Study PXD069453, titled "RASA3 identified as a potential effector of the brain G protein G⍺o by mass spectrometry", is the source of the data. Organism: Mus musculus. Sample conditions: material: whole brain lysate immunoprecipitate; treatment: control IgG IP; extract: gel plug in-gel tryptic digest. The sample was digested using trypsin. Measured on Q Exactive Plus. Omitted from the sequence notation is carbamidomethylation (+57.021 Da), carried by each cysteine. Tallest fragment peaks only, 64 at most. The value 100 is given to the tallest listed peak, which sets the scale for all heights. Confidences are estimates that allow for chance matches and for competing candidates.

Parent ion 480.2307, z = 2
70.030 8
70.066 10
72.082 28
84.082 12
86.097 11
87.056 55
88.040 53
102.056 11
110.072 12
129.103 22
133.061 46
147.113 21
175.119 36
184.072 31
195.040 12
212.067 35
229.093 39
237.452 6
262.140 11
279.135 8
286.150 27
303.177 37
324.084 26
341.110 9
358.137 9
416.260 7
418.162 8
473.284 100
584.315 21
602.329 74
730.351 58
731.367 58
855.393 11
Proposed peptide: NNEEGIQR (confidence 0.99)
Molecular formula: C37H62N14O16; Monoisotopic mass: 958.4468 Da; Matched intensity: 58%; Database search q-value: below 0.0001; Source protein: Glutamate receptor ionotropic, kainate 3 (Grik3, B1AS29); Residues: 721-728; Species: Mus musculus; Stretches of unproven order: none
Peak identities: imm. L/I 86.097, a1+ 87.056, imm. E 102.056, y1+ 175.119, b2-NH3+ 212.067, b2+ 229.093, y2-NH3+ 286.150, y2+ 303.177, b3-NH3+ 341.110, b3+ 358.137, y3+ 416.260, y4+ 473.284, y5-H2O+ 584.315, y5+ 602.329, y6+ 731.367